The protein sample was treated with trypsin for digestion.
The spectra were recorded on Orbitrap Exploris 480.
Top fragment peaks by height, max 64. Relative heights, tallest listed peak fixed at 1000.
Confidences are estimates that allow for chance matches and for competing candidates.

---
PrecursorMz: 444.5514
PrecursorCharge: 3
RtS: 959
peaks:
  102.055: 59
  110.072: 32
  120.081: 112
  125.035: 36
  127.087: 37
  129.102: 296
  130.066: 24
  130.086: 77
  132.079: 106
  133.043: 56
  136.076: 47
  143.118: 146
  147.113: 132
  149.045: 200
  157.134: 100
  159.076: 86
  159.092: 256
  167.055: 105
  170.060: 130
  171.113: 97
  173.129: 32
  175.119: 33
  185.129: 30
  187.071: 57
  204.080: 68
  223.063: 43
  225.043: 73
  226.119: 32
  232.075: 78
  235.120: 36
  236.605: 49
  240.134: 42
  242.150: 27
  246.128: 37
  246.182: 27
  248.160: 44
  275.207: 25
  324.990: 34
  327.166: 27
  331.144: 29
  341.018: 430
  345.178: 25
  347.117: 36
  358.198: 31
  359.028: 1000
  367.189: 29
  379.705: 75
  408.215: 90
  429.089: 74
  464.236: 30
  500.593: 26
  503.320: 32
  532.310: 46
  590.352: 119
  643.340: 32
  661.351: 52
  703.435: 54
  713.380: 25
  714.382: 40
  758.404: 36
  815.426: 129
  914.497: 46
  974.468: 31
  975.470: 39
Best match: WC(+57.02)AVGPEEQKK
Estimated confidence: 99%
Mods: carbamidomethylation on C2
Elemental formula: C58H90N16O18S
Explained intensity: 26%
Backbone bonds with an ion: 8 of 10
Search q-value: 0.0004
Neutral mass: 1330.632 Da
Specificity: one end was not made by the enzyme
Residues the ladder does not order: W1-C2, E8-Q9
Ion assignments: 129.102: y1-H2O; 159.092: imm W; 147.113: y1; 815.426: y7; 408.215: y7++; 130.086: y1-NH3; 379.705: y6++; 102.055: imm E; 133.043: imm C(cam); 661.351: y5; 914.497: y8; 532.310: y4; 758.404: y6; 347.117: b2; 643.340: y5-H2O; 275.207: y2